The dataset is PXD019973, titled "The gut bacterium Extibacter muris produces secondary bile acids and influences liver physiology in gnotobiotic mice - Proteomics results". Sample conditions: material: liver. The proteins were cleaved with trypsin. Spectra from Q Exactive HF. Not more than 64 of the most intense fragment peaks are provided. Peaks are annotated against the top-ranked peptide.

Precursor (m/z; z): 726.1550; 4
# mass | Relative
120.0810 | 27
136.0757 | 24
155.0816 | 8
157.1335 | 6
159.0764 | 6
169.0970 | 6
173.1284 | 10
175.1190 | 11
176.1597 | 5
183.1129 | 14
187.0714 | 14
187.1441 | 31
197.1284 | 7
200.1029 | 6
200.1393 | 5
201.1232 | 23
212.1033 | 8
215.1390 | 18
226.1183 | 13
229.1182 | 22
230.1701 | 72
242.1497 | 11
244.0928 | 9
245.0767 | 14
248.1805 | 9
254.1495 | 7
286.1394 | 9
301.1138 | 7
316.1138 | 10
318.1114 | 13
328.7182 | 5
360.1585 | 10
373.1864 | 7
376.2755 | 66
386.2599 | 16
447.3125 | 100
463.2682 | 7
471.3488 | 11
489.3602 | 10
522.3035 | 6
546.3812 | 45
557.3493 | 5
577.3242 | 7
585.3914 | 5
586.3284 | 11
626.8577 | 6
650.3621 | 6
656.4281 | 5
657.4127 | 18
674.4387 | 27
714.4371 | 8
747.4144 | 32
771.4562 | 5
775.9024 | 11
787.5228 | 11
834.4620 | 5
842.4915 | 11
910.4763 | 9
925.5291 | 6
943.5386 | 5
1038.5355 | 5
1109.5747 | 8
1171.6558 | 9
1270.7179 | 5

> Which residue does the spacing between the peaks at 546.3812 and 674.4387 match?
The distance between the peaks is 128.0575, which fits the residue mass of glutamine (Q), 128.0586.

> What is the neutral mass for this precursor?
(m/z − 1.00728) × 4 = 2900.591 Da.

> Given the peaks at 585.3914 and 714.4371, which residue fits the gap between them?
Gap 129.0457: glutamate (E), residue mass 129.0426.

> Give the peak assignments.
230.17 -> cleaved tag, 286.14 -> internal VGE, 301.11 -> internal NEG, 316.11 -> internal DEA, 318.11 -> internal GEM, 360.16 -> internal MLD, 376.28 -> y1, 447.31 -> y2, 463.27 -> b7-H2O++, 471.35 -> b2, 546.38 -> y3, 577.32 -> b9-H2O++, 585.39 -> b3, 586.33 -> b9++, 626.86 -> b10-H2O++, 656.43 -> y4-H2O, 657.41 -> y4-NH3, 674.44 -> y4, 714.44 -> b4, 771.46 -> b5, 787.52 -> y5, 842.49 -> b6, 925.53 -> b7-H2O, 943.54 -> b7, 1171.66 -> b9, 1270.72 -> b10

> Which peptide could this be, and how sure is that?
LK[TMT6plex]NEGATVEVVGEMLDEAIQVAK[TMT6plex] [99%]

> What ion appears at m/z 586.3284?
At m/z 586.3284: b9++, corresponding to the first 9 residues (LKNEGATVE), charge 2+.

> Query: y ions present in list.
y1, y2, y3, y4 and y5.

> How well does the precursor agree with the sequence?
The mass error is -0.9 ppm, as the calculated m/z is 726.1556.

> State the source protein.
L-serine dehydratase/L-threonine deaminase (Sds, Q8VBT2), residues 99 to 121.